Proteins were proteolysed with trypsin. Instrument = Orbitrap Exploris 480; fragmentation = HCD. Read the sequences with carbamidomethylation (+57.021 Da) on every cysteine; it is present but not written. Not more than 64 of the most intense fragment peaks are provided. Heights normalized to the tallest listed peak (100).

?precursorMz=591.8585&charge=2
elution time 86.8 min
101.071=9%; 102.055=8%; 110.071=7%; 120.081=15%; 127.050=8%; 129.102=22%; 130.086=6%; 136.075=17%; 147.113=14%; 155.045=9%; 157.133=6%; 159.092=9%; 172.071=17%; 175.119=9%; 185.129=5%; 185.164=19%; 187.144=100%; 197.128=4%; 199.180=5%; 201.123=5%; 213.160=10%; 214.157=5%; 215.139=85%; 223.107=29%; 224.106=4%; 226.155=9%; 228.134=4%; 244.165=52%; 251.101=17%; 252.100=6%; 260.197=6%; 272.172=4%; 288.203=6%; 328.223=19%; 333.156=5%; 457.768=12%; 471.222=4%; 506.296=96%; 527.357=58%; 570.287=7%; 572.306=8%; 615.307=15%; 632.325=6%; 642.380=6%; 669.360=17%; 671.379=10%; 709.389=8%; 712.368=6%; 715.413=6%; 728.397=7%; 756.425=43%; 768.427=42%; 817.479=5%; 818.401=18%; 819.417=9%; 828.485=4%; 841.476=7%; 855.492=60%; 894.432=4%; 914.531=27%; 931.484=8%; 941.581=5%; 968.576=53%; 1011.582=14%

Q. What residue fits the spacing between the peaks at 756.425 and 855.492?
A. Subtraction gives 99.067, which matches the residue mass of valine (V) (99.068).

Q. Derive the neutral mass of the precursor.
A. 1181.702 Da. Working: subtract the proton mass 1.00728 from the m/z, then multiply by 2.

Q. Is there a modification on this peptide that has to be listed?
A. No, none.

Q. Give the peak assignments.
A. 147.113 y1 +K, 260.197 y2 +I, 527.357 y5 +PGL, 642.380 y6 +D, 756.425 y7 +N, 855.492 y8 +V, 968.576 y9 +I, 215.139 b2 +TL, 328.223 b3 +I, 129.102 y1-H2O, 130.086 y1-NH3, 197.128 b2-H2O, 187.144 a2, 185.164 int(IV-CO), 213.160 int(IV)

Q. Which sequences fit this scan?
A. TLIVNDPGLIK
Match probability: 99%

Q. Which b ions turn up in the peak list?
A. b2 and b3.